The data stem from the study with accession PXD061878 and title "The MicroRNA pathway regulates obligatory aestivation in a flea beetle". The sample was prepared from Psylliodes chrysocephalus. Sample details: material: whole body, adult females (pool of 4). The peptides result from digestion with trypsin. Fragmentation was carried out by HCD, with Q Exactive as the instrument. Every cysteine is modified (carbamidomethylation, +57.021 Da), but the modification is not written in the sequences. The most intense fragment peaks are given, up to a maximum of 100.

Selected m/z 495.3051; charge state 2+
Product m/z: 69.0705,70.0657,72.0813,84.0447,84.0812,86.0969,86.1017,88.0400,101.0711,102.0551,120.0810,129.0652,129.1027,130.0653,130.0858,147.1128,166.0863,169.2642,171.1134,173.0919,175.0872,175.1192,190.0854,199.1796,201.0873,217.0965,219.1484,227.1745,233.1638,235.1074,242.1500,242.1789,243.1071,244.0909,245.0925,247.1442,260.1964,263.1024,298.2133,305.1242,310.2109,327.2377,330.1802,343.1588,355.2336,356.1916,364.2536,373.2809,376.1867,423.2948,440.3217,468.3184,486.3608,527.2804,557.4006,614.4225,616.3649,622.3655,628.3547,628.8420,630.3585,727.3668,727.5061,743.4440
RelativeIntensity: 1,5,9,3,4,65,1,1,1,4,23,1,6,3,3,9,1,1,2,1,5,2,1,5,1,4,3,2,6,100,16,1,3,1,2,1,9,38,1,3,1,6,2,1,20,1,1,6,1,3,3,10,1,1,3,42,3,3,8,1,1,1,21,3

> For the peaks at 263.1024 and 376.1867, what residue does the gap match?
Gap of 113.0843 observed, consistent with residue mass 113.0841 for leucine or isoleucine (L/I).

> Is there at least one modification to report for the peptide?
No modification to report.

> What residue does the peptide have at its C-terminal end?
Lysine, K.

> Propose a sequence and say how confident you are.
DFIGALLIK (0.99)

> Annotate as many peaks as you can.
84.0812 = immonium K-NH3, 86.0969 = immonium L/I, 88.0400 = a1, 101.0711 = int GA-CO, 120.0810 = immonium F, 129.0652 = int GA, 129.1027 = y1-H2O, 130.0858 = y1-NH3, 147.1128 = y1, 171.1134 = int IG, 199.1796 = int LL-CO, 227.1745 = int LL, 235.1074 = a2, 242.1500 = int IGA, 245.0925 = b2-H2O, 260.1964 = y2, 263.1024 = b2, 298.2133 = int ALL, 355.2336 = int IGAL, 364.2536 = y7++, 373.2809 = y3, 376.1867 = b3, 486.3608 = y4, 557.4006 = y5, 614.4225 = y6, 727.5061 = y7

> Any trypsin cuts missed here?
Missed cleavages: none.

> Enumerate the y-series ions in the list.
y1, y2, y3, y4, y5, y6 and y7.

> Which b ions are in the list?
b2 and b3.

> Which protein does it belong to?
Myosin light chain kinase, smooth muscle (PSYICH_LOCUS3362, A0A9P0G9M1), residues 11782 to 11790.